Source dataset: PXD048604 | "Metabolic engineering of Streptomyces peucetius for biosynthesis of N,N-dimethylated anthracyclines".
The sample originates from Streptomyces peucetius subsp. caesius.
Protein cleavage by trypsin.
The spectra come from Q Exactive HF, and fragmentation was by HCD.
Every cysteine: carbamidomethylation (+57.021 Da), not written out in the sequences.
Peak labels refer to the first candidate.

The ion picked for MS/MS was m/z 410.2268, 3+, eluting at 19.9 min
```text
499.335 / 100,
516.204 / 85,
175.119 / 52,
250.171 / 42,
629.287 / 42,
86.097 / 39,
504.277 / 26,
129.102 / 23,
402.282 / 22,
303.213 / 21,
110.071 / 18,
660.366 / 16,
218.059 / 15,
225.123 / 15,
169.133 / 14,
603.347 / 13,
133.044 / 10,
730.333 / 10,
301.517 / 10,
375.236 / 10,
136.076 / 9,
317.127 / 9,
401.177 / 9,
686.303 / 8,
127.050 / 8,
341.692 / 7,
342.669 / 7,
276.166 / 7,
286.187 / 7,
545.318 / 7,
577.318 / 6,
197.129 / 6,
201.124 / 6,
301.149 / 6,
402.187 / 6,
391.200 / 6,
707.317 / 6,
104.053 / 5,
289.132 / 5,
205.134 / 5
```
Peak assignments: y1 +R = 175.119; y2 +K = 303.213; y3 +V = 402.282; y4 +P = 499.335; y4²⁺ = 250.171; b3 +DRE = 401.177; b4 +D = 516.204; b5 +L = 629.287; b6 +T = 730.333; y2-NH3 = 286.187; int PV-CO = 169.133; int PV = 197.129; imm. L/I = 86.097
Sequence: DREDLTPVKR
Probability: 0.99
Chemical formula: C51H89N17O18 | Monoisotopic mass: 1227.6571 Da | Error: +1.2 ppm | Intensity explained: 62% | Bond coverage: 7 of 9 | Precursor neutral mass: 1227.659 Da